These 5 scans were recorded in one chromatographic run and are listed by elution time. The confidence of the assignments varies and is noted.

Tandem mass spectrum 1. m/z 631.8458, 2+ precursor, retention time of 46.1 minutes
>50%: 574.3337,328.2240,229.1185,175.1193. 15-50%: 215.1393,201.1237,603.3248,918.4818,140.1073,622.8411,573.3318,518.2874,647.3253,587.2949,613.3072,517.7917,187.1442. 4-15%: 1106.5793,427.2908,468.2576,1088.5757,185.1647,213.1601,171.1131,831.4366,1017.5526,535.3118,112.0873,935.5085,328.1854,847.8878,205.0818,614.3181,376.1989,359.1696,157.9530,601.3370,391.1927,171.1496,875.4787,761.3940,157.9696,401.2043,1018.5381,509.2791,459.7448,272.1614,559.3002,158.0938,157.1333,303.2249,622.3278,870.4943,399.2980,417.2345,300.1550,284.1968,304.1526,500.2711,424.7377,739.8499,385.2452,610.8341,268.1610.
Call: DLVSK[+56.0262]EGFRR (0.90)
PTMs: propionylation on K5
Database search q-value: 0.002
Labelled peaks: imm. R-NH3 112.09; y1-NH3 158.09; y1 175.12; internal LV-CO 185.16; a2 201.12; internal LV 213.16; b2 229.12; internal SK[+56.0262] 272.16; b3 328.19; internal SK[+56.0262]E 401.20; y6^2+ 424.74; y7-NH3^2+ 459.74; y7^2+ 468.26; internal VSK[+56.0262]E 500.27; y8-NH3^2+ 509.28; y8^2+ 517.79; y4-NH3 518.29; y4 535.31; y9^2+ 574.33; precursor-H2O^2+ 622.84; y5-NH3 647.33; y7-NH3 918.48; y7 935.51; y8-NH3 1017.55; b9 1088.58

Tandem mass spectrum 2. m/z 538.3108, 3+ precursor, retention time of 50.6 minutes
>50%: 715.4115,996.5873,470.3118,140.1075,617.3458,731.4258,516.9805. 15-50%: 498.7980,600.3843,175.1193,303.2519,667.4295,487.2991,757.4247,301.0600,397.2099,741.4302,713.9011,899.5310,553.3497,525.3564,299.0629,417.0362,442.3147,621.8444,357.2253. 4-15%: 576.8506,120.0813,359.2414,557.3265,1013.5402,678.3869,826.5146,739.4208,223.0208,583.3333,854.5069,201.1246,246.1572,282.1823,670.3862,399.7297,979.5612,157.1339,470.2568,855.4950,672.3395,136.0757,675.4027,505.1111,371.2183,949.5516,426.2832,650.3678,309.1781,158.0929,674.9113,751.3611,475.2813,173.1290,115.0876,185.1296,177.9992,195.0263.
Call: RVTIM[+15.9949]PK[+56.0262]DIQLAR (0.90)
PTMs: oxidation on M5 and propionylation on K7
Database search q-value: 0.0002
Labelled peaks: internal LA-CO 157.13; y1-NH3 158.09; internal VT-CO 173.13; y1 175.12; internal LA 185.13; internal VT 201.12; y2 246.16; internal PK[+56.0262] 282.18; b5^2+ 309.18; b3 357.23; y3 359.24; internal PK[+56.0262]D 397.21; a4 442.31; b4 470.31; y4 487.30; y8^2+ 498.80; precursor-CH4SO^3+ 516.98; b5-CH4SO 553.35; y5 600.38; b5 617.35; y6 715.41; y7 899.53; b8-CH4SO 949.55; y8-NH3 979.56; y8 996.59; b8 1013.54

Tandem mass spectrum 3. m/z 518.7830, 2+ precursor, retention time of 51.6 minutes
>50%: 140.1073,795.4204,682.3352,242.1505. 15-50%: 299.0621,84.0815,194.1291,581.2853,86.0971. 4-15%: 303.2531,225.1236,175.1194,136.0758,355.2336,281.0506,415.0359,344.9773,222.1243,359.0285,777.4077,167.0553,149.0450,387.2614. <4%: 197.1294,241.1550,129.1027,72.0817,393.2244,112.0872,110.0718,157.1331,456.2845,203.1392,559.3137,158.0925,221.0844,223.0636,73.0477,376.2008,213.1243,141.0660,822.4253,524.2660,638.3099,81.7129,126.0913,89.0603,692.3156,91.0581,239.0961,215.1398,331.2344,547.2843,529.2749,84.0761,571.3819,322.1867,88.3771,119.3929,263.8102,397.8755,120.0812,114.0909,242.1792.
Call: GK[+56.0262]LTGMAFR (0.90)
PTMs: propionylation on K2
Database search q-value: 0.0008
Labelled peaks: imm. L/I 86.10; imm. R-NH3 112.09; imm. F 120.08; y1-NH3 158.09; y1 175.12; internal LT-H2O 197.13; internal LT 215.14; b2-NH3 225.12; b2 242.15; y2 322.19; b3 355.23; y3-NH3 376.20; y3 393.22; b4 456.28; y4 524.27; y5 581.29; y6 682.34; y7-H2O 777.41; y7 795.42

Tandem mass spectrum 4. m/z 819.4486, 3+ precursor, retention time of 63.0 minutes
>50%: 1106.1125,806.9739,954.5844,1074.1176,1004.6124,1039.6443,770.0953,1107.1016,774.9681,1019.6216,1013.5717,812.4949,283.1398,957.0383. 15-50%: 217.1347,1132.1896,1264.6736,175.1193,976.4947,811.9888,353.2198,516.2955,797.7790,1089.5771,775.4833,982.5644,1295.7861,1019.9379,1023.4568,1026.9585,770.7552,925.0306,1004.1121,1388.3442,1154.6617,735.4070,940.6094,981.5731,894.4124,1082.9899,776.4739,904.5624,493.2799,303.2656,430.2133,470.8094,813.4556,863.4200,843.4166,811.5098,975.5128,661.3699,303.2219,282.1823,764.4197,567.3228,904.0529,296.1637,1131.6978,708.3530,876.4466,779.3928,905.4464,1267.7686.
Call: FPGQLNADLRK[+56.0262]LAVNM[+15.9949]VPFPR picked at isotope +1 (0.40); none of these (0.60)
Labelled peaks: y1 175.12; a2 217.13; internal PGQ 283.14; b4 430.21; y4 516.30; y20^3+ 770.10; y13^2+ 806.97; y7 876.45; y16-CH4SO^2+ 925.03; y16^2+ 957.04; y8 975.51; y17-CH4SO^2+ 981.57; y17^2+ 1013.57; y19-CH4SO^2+ 1074.12; y19^2+ 1106.11

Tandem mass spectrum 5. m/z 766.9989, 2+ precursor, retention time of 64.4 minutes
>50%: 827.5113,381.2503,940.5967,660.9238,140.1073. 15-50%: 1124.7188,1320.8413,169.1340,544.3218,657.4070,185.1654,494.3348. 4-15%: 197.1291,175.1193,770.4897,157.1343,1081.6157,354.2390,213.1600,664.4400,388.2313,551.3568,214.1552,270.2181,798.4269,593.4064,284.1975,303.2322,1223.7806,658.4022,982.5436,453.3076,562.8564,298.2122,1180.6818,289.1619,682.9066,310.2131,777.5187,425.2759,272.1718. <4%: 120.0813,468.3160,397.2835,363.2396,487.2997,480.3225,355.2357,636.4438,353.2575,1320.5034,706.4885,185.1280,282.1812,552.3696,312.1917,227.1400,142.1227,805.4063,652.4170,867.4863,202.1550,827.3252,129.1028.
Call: VIPVK[+56.0262]LGIIGVVNR (0.90)
PTMs: propionylation on K5
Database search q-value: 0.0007
Labelled peaks: internal PV-CO 169.13; y1 175.12; a2 185.17; internal PV 197.13; b2 213.16; internal K[+56.0262]L-CO 270.22; internal VK[+56.0262] 284.20; y2 289.16; internal K[+56.0262]L 298.21; b3 310.21; internal K[+56.0262]LG 355.24; internal PVK[+56.0262] 381.25; y3 388.23; internal VK[+56.0262]L 397.28; internal K[+56.0262]LGI 468.32; y4 487.30; internal IPVK[+56.0262] 494.33; y5 544.32; internal PVK[+56.0262]LG 551.36; b5 593.41; y6 657.41; y12^2+ 660.92; internal PVK[+56.0262]LGI 664.44; b6 706.49; y7 770.49; y8 827.51; y9 940.60; y10 1124.72; y11 1223.78; y12 1320.84

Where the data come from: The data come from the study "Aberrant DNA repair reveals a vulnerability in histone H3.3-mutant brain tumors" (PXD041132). Organism: Homo sapiens. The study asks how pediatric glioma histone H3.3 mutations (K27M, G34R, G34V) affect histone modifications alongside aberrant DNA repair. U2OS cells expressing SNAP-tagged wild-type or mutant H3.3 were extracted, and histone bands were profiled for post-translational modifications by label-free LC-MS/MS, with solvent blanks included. Sample conditions: strain: U2OS; material: cells (histone gel bands from total extract). The protease used was trypsin. Fragmentation by HCD; spectra measured on Q Exactive HF.